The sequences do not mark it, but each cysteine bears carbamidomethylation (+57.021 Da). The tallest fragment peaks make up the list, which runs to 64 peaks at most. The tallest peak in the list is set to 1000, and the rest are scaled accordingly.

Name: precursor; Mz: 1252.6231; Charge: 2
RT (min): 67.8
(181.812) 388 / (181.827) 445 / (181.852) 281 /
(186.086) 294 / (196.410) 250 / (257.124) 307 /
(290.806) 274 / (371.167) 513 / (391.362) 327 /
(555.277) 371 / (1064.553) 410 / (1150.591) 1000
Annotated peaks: 1150.59 (y10); 186.09 (b2 +NA); 257.12 (b3 +A); 371.17 (b4 +N); 555.28 (internal PAGTEV)
Potential peptides:
1. NAANVPAGTEVVCAPPTAYIDFAR [0.60]
2. something else [0.40]
Neutral mass: 2503.232 Da

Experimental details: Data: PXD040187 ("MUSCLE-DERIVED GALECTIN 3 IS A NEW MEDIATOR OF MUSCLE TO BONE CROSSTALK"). This one is from Mus musculus. enzyme=trypsin. The instrument in this experiment was Q Exactive.